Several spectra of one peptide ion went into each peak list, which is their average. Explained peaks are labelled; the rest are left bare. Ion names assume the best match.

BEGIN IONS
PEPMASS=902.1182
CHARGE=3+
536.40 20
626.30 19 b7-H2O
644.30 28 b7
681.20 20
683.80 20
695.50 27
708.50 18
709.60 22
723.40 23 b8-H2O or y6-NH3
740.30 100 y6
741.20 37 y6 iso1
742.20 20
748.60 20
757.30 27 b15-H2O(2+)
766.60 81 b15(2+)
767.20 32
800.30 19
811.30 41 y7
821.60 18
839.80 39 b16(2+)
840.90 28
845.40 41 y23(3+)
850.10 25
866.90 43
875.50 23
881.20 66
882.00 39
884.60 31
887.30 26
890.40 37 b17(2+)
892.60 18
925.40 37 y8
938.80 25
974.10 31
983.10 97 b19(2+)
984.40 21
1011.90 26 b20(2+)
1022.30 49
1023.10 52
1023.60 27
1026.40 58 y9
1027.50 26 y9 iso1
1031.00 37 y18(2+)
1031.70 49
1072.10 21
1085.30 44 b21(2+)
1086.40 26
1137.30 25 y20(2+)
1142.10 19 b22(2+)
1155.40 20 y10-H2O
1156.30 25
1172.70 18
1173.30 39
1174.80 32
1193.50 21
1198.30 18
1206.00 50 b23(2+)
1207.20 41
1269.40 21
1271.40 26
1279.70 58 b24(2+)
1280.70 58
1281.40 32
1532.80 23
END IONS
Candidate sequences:
#1 VASSSLVPHNDPTLLFTNAGM[+15.9949]NQFK (prob. 0.99)
Mods: oxidation on M21
Backbone bonds with an ion: 13 of 24
Source protein: Alanine--tRNA ligase (alaS, P00957)
Location: 24-48
Protein's organism: Escherichia coli

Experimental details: Source species: Escherichia coli. Dissociation method: CID. Fragments were measured at unit resolution, so match them within 0.5 m/z.